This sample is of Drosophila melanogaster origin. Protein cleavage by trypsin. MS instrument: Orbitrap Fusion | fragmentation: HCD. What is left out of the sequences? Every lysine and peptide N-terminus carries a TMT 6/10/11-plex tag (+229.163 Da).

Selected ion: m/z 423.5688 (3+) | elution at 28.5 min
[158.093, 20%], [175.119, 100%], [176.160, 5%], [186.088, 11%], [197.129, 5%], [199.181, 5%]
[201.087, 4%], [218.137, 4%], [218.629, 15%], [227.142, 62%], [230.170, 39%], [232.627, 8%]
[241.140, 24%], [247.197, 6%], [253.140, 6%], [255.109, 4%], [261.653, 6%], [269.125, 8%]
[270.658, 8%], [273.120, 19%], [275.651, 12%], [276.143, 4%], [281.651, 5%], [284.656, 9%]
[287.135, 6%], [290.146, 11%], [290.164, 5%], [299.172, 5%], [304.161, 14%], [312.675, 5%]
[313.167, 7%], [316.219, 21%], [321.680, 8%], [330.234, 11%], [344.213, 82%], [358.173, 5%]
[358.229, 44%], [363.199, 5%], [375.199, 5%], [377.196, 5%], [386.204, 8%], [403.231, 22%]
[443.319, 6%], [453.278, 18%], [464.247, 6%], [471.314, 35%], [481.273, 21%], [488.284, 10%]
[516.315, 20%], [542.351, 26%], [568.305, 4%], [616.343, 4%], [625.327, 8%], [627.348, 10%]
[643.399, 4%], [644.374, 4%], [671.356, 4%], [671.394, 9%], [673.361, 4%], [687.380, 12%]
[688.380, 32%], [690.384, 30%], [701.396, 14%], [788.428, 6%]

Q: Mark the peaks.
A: 175.119 (y1); 344.213 (b1); 230.170 (cleaved tag); 241.140 (b2++); 403.231 (y3); 316.219 (a1); 481.273 (b2); 158.093 (y1-NH3); 516.315 (y4); 273.120 (y2-NH3); 453.278 (a2); 701.396 (y6); 304.161 (b4-H2O++); 275.651 (b3-H2O++); 186.088 (int. GQ); 290.146 (y2); 627.348 (y5-NH3); 284.656 (b3++); 232.627 (b2-NH3++); 386.204 (y3-NH3); 625.327 (b4); 313.167 (b4++); 788.428 (y7); 464.247 (b2-NH3); 377.196 (b5++); 299.172 (int. GQL); 276.143 (b3-NH3++); 644.374 (y5); 568.305 (b3)

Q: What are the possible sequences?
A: NHSGQLLDR, secure, 99%

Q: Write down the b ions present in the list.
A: b1, b2, b3, b4 and b5.